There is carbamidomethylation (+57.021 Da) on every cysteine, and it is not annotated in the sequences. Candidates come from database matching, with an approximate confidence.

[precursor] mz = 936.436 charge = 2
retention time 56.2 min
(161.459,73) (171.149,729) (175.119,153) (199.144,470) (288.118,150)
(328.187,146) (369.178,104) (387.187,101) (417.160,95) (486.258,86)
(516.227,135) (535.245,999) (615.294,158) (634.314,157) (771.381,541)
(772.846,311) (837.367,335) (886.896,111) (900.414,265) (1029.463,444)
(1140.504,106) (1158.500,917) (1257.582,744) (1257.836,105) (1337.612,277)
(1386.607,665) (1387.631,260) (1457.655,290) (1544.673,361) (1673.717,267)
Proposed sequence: VVESAEVEEEHVGSSER, probability 0.99
Modified residues: none
Formula: C76H122N22O33
Matched intensity: 93%
Bonds covered: 13 of 16
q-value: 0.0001
Fragment ions: 175.119 (y1) | 535.245 (y5) | 634.314 (y6) | 771.381 (y7) | 900.414 (y8) | 1029.463 (y9) | 1158.500 (y10) | 1257.582 (y11) | 1386.607 (y12) | 1457.655 (y13) | 1544.673 (y14) | 772.846 (y14++) | 1673.717 (y15) | 837.367 (y15++) | 886.896 (y16++) | 199.144 (b2) | 328.187 (b3) | 486.258 (b5) | 615.294 (b6) | 1337.612 (b12) | 1140.504 (y10-H2O) | 171.149 (a2) | 288.118 (int. ESA) | 387.187 (int. VESA) | 417.160 (int. ESAE)

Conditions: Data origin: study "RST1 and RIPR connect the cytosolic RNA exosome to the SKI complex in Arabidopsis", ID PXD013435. The sample is from Arabidopsis thaliana. Sample details: strain: Col-0; material: flower buds. The proteins underwent trypsin digestion. Acquired on Q Exactive.